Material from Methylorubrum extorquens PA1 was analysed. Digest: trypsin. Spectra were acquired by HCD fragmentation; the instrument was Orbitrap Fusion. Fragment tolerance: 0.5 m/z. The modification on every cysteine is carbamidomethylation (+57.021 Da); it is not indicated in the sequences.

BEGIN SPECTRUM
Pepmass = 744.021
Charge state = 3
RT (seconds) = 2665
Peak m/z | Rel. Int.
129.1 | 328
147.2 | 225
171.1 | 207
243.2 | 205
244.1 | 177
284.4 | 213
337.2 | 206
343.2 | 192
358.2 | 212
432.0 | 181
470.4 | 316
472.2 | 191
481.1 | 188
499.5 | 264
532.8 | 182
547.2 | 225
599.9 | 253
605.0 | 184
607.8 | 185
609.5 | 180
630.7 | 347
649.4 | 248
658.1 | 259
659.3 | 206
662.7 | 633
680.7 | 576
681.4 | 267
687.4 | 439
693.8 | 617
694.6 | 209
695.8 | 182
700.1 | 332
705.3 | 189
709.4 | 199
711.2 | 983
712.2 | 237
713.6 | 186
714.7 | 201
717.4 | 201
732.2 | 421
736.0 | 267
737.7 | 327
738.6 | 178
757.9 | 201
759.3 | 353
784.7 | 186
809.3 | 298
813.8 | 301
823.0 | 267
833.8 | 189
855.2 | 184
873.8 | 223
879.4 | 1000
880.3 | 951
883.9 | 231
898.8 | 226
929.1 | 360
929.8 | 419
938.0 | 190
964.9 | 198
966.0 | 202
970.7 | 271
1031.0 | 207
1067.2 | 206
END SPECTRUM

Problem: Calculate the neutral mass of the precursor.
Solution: 2229.041 Da, obtained as 3 × (m/z − 1.00728).

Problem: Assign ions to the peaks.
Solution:
681.4 → y11^2+
759.3 → y12^2+
809.3 → y13^2+
873.8 → y14^2+
966.0 → y16^2+
687.4 → y17^3+
711.2 → y18^3+
171.1 → b2
243.2 → b5^2+
630.7 → b11^2+
898.8 → b16^2+

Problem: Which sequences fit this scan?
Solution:
- VAEGKEVREFDGESYVMER 99%

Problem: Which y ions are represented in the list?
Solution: y11, y12, y13, y14, y16, y17 and y18.